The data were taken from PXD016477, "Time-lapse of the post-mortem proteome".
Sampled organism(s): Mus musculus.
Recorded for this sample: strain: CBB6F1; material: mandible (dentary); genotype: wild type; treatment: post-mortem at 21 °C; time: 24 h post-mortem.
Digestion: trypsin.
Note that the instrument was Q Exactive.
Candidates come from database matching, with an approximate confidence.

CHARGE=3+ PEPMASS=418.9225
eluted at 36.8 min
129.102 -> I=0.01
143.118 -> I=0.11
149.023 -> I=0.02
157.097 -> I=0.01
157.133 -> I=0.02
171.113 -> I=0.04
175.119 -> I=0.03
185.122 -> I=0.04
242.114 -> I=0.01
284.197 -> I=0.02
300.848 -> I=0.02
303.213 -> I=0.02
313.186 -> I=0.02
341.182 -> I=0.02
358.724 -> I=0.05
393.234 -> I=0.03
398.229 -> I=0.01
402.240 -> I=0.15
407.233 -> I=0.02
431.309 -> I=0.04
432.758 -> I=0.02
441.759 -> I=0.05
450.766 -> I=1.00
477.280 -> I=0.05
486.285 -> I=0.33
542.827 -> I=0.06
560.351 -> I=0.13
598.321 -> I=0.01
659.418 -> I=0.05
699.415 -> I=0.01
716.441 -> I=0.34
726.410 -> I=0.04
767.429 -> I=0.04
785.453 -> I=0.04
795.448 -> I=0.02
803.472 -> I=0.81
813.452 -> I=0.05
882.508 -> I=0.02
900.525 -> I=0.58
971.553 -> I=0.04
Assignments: 129.102 [int. GV-CO] | 143.118 [a2] | 157.097 [int. GV] | 171.113 [b2] | 175.119 [y1] | 242.114 [int. PSG] | 284.197 [b3] | 303.213 [y2] | 341.182 [int. PSGV] | 358.724 [y6^2+] | 393.234 [y7-H2O^2+] | 402.240 [y7^2+] | 431.309 [y3] | 441.759 [y8-H2O^2+] | 450.766 [y8^2+] | 477.280 [y9-H2O^2+] | 486.285 [y9^2+] | 542.827 [y10^2+] | 560.351 [y4] | 598.321 [int. PSGVEK] | 659.418 [y5] | 699.415 [y6-NH3] | 716.441 [y6] | 803.472 [y7] | 882.508 [y8-H2O] | 900.525 [y8]
Ranking:
- AVIAPSGVEKKR | firm, 99%
Modifications: none; Chemical formula: C55H99N17O16; Calculated mass: 1253.7456 Da; Intensity explained: 91%; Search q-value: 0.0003; Protein: NADH dehydrogenase [ubiquinone] 1 beta subcomplex subunit 11, mitochondrial (Ndufb11, O09111); Residues: 34-45; Species: Mus musculus; Order taken from the database: A1-V2